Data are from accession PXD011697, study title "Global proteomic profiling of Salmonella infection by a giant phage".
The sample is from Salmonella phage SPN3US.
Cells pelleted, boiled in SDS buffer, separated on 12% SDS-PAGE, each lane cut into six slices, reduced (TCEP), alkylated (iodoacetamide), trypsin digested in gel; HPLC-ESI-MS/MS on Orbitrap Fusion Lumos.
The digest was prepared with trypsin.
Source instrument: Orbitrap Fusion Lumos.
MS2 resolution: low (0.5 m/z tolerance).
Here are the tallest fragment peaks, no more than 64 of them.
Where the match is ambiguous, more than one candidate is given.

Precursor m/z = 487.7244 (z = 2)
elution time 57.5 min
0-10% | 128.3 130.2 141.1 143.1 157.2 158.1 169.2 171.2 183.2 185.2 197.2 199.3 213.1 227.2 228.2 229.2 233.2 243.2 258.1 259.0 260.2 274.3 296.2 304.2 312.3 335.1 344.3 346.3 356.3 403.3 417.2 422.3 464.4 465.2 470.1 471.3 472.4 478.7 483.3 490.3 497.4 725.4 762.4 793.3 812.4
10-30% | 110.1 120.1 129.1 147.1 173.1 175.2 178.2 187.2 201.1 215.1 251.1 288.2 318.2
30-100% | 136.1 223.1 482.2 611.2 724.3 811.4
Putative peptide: YSLEFC(+57.02)R (confidence 99%)
Modified residues: carbamidomethylation on C6 | Elemental formula: C43H63N11O13S | Matched intensity: 44% | Bonds covered: 6 of 6 | Order not fixed by the main ion series: none
Assigned peaks:
y_5: 724.3
y_6: 811.4
y_4: 611.2
a_2: 223.1
y_3: 482.2
y_1: 175.2
b_2: 251.1
y_2-NH3: 318.2
imm F: 120.1
b_2-H2O: 233.2
y_6-H2O: 793.3
y_2: 335.1
y_6 iso1: 812.4
y_1-NH3: 158.1
y_1-H2O: 157.2
y_5 iso1: 725.4
y_3 iso1: 483.3